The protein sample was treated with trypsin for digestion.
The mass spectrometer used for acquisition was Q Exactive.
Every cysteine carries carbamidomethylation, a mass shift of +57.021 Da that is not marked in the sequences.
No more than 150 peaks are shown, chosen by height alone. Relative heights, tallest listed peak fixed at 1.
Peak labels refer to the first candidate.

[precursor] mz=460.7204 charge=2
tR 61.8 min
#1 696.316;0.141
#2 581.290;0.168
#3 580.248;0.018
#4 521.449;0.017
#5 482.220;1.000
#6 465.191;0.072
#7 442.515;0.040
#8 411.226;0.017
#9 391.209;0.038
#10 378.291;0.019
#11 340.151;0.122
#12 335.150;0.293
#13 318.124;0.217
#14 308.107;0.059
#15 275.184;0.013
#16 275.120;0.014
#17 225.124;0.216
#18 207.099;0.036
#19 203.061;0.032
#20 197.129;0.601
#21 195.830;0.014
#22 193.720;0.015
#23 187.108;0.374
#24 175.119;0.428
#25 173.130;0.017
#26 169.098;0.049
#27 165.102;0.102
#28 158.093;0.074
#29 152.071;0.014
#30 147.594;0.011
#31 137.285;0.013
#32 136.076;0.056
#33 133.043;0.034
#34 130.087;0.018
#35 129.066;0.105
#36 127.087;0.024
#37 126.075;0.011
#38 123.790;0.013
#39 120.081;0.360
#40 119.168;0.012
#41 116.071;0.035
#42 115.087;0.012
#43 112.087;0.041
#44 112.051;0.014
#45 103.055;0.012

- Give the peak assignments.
  175.119 [y(1)+], 335.150 [y(2)+], 482.220 [y(3)+], 581.290 [y(4)+], 696.316 [y(5)+], 225.124 [b(2)+], 340.151 [b(3)+], 158.093 [y(1)-NH3+], 318.124 [y(2)-NH3+], 465.191 [y(3)-NH3+], 197.129 [a(2)+], 308.107 [int(FC)], 112.087 [imm R-NH3], 120.081 [imm F], 133.043 [imm C(cam)]

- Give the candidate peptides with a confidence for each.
  [Gln->pyro-Glu]-QIDVFCR
Confidence in the match: 99%
Lower-ranked matches: none

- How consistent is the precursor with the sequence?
  The deviation from the calculated m/z of 460.7184 is +4.4 ppm.

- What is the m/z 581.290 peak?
  m/z 581.290 is identified as y(4)+, representing the last 4 residues (VFCR), charge 1+.